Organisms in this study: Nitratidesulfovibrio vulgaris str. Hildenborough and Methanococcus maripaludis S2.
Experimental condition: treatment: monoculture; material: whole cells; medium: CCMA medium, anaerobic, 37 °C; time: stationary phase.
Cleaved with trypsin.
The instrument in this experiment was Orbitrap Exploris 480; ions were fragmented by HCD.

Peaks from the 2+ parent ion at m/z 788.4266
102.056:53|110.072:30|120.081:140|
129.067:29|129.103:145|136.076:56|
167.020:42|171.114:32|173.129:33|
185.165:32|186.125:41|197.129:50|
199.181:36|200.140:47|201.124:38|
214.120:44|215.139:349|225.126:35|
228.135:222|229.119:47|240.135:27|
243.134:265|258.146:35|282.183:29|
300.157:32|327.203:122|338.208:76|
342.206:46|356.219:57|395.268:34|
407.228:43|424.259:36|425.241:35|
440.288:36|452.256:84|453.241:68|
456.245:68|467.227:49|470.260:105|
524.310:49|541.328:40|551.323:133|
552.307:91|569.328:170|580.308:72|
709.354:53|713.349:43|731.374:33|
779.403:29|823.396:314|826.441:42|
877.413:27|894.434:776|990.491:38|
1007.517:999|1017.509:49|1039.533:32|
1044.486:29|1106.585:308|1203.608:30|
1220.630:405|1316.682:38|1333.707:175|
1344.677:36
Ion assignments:
467.227  y3
580.308  y4
709.354  y5
823.396  y6
894.434  y7
1007.517  y8
1106.585  y9
1220.630  y10
1333.707  y11
243.134  b2
356.219  b3
470.260  b4
569.328  b5
877.413  y7-NH3
990.491  y8-NH3
1203.608  y10-NH3
1316.682  y11-NH3
225.126  b2-H2O
338.208  b3-H2O
452.256  b4-H2O
551.323  b5-H2O
552.307  b5-NH3
102.056  a1
215.139  a2
186.125  int(NV-CO)
200.140  int(LN-CO)
214.120  int(NV)
228.135  int(LN)
327.203  int(LNV)
440.288  int(ILNV)
136.076  immonium Y
Assignment: EILNVIANELERY (0.99)
Chemical formula: C70H114N18O23
Calculated monoisotopic mass: 1574.8304 Da
Error: +5.2 ppm
Intensity explained: 78%
Backbone bonds with an ion: 9 of 12
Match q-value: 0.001
Source protein: Transcription factor CBF/NF-Y/archaeal histone:Histone-fold/TFIID-TAF/NF-Y domain (MMP1015, Q6LYH6)
Organism: Methanococcus maripaludis
Neutral mass: 1574.839 Da
Termini: one end was not made by the enzyme